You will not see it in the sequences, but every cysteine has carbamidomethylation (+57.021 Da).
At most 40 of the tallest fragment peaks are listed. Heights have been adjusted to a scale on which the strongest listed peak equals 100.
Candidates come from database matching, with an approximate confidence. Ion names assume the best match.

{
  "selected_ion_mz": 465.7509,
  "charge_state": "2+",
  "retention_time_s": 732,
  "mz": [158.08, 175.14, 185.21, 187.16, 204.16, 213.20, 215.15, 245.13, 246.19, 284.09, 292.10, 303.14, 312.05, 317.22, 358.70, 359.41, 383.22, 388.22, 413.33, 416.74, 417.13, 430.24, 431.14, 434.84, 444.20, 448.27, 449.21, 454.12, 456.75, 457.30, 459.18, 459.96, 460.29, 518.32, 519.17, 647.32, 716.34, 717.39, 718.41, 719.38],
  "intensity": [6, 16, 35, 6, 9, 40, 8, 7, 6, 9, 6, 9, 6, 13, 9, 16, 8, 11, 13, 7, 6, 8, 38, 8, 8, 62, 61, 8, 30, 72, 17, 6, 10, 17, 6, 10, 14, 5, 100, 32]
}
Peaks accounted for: y1 +R 175.14, y2 +Q 303.14, y3 +Q 431.14, y4 +S 518.32, y5 +E 647.32, y6 +A 718.41, b2 +LV 213.20, b3 +A 284.09, y1-NH3 158.08, a2 185.21, b4 or y3-H2O 413.33, p-H2O 2+ 456.75, y4 isotope 519.17, y6 isotope 719.38
Match: LVAESQQR (0.99)
Calculated mass: 929.4930 Da; Matched intensity: 48%; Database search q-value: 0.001; Protein: WW domain-containing protein (AB1Y20_008113, A0AB34IVN4); Position in protein: 149-156; Precursor neutral mass: 929.487 Da; Order taken from the database: L1-V2

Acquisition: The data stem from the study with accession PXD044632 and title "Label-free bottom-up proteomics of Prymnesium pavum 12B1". Taxonomy: Prymnesium parvum. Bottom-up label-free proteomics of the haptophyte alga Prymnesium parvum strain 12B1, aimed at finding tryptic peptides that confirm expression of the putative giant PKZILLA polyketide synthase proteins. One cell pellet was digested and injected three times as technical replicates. The sample: strain: 12B1; material: lyophilized cell pellet; extract: tryptic peptides (urea/SDS lysate). The proteins had been digested by trypsin. Tandem mass spectra were obtained on Orbitrap Fusion by means of CID fragmentation. Fragments were measured at unit resolution, so match them within 0.5 m/z.